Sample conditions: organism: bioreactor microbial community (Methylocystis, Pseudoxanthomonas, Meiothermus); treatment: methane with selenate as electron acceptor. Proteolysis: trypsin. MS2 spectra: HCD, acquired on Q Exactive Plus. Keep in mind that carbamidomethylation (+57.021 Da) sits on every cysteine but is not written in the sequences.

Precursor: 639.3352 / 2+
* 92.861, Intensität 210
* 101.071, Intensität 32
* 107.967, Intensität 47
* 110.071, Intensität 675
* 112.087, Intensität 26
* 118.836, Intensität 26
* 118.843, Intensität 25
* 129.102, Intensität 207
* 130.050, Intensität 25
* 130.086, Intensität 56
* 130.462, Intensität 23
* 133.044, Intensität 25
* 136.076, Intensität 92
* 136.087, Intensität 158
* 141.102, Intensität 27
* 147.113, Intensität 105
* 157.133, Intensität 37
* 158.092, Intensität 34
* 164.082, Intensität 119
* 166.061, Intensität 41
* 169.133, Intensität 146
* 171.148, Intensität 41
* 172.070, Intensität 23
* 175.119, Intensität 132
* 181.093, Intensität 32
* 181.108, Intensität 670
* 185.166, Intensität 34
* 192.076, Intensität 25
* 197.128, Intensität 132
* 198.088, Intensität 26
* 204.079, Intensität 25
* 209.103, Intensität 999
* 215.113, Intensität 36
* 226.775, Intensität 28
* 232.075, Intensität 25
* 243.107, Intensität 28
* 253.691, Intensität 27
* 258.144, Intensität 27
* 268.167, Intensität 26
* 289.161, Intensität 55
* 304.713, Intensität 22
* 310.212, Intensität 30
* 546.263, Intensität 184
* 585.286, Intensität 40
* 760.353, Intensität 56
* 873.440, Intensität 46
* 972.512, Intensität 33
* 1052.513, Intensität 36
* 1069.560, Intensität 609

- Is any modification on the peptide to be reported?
  No.

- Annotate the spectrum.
  y1 = 175.119, y3 = 289.161, y5 = 546.263, y7 = 760.353, y8 = 873.440, y9 = 972.512, y10 = 1069.560, b2 = 209.103, y1-NH3 = 158.092, y2-NH3 = 215.113, a2 = 181.108, int(PV-CO) = 169.133, int(PV) = 197.128, int(APV) = 268.167, int(PVL) = 310.212, Q immonium = 101.071, H immonium = 110.071, R-NH3 immonium = 112.087

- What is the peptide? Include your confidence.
  1) HAPVLVDQEGGR (almost certain)

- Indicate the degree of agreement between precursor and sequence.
  Referenced to the computed m/z of 639.3335, the error is +2.7 ppm.